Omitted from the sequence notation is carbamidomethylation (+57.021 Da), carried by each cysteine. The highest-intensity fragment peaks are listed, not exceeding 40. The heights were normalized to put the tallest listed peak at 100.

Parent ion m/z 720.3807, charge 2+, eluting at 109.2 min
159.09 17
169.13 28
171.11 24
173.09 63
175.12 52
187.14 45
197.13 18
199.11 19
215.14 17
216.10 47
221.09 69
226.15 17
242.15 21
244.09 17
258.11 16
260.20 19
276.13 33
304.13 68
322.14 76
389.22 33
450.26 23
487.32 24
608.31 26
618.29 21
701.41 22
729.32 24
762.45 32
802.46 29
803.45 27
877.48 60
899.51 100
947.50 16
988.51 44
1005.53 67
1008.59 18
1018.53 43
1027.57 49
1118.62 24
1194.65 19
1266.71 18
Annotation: 260.20 -> y2; 487.32 -> y4; 762.45 -> y6; 877.48 -> y7; 1005.53 -> y8; 1118.62 -> y9; 221.09 -> b2; 322.14 -> b3; 988.51 -> y8-NH3; 304.13 -> b3-H2O
Leading candidate: YGTIQDFQNLIK - 99%
Modifications: none
Calculated monoisotopic mass: 1438.7456 Da
Precursor mass error: +0.8 ppm
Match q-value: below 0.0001
Looks chimeric with: SQLAAHPELALGAPTNIWLR, charge 3, m/z 720.06; its peaks: 175.12 -> y1; 216.10 -> b2; 608.31 -> b6; 701.41 -> y5; 802.46 -> y6; 899.51 -> y7; 1018.53 -> b10; 1027.57 -> y9

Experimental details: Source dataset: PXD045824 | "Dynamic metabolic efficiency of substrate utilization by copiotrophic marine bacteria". The study covers Alteromonas macleodii and Ruegeria pomeroyi DSS-3. Sample conditions: strain: DSS-3; material: cells; medium: glucose + acetate. The proteins underwent trypsin digestion. Instrument of acquisition: Orbitrap Fusion.